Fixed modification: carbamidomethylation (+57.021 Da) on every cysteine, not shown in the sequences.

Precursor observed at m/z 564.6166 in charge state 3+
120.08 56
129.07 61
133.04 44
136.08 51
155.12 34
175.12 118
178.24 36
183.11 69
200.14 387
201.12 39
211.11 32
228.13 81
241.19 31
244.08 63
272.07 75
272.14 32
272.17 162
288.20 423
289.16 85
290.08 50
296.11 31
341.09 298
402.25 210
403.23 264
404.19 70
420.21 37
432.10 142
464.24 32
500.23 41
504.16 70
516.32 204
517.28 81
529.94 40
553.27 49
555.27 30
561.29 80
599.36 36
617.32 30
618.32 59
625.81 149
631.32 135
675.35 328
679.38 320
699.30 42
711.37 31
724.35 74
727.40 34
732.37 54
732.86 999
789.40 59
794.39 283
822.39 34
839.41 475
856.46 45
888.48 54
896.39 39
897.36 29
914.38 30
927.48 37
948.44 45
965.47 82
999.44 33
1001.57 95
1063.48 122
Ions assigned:
175.12  y1
289.16  y2
402.25  y3
517.28  y4
618.32  y5
965.47  y8
561.29  y9 2+
625.81  y10 2+
675.35  y11 2+
732.86  y12 2+
789.40  y13 2+
228.13  b2
272.14  y2-NH3
948.44  y8-NH3
724.35  y12-NH3 2+
211.11  b2-NH3
553.27  b5-H2O
200.14  a2
136.08  immonium Y
Proposed peptides:
- NLDVERPSYTN(deam)LNR (98%)
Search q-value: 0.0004
Protein: Tubulin alpha-2 chain (tba-2, P34690)
Neutral mass: 1690.828 Da

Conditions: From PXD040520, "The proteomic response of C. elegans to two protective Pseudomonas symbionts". Species of origin: Caenorhabditis elegans. The sample: material: whole body; genotype: wild type; treatment: Pseudomonas lurida MYb11; time: 12 h post L4 (young adult); medium: peptone-free medium plates. The digest was prepared with trypsin. Instrument: Orbitrap Fusion Lumos (fragmentation by HCD).